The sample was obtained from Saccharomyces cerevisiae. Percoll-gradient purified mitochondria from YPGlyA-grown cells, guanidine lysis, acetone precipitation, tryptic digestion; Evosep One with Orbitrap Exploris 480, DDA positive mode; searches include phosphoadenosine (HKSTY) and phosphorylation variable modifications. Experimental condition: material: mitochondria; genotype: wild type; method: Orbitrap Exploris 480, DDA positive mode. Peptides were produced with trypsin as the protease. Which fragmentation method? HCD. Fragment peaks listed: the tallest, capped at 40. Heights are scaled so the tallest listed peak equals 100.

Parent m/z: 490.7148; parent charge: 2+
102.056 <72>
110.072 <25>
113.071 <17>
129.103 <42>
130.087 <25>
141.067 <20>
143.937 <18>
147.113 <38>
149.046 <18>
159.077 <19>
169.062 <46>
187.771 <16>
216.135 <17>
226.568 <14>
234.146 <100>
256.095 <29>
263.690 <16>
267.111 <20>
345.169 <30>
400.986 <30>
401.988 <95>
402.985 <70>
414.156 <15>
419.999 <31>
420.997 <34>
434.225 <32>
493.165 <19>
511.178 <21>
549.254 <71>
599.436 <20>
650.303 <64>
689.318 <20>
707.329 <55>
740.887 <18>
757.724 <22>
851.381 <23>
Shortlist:
1) EGSGTDAESK 99%
Elemental formula: C37H61N11O20
Theoretical neutral mass: 979.4094 Da
Explained intensity: 53%
Cleavages seen: 7 of 9
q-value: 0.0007
Source protein: Succinate--CoA ligase [ADP-forming] subunit alpha, mitochondrial (LSC1, P53598)
Protein's organism: Saccharomyces cerevisiae
Observed mass: 979.415 Da
Cleavage: one end was not made by the enzyme
Peak assignments:
102.056 <72> a1
110.072 <25> none
113.071 <17> none
129.103 <42> y1-H2O
130.087 <25> y1-NH3
141.067 <20> none
143.937 <18> none
147.113 <38> y1
149.046 <18> none
159.077 <19> a2
169.062 <46> b2-H2O
187.771 <16> none
216.135 <17> y2-H2O
226.568 <14> none
234.146 <100> y2
256.095 <29> b3-H2O
263.690 <16> none
267.111 <20> none
345.169 <30> none
400.986 <30> none
401.988 <95> none
402.985 <70> none
414.156 <15> none
419.999 <31> none
420.997 <34> none
434.225 <32> y4
493.165 <19> none
511.178 <21> none
549.254 <71> y5
599.436 <20> none
650.303 <64> y6
689.318 <20> y7-H2O
707.329 <55> y7
740.887 <18> none
757.724 <22> none
851.381 <23> y9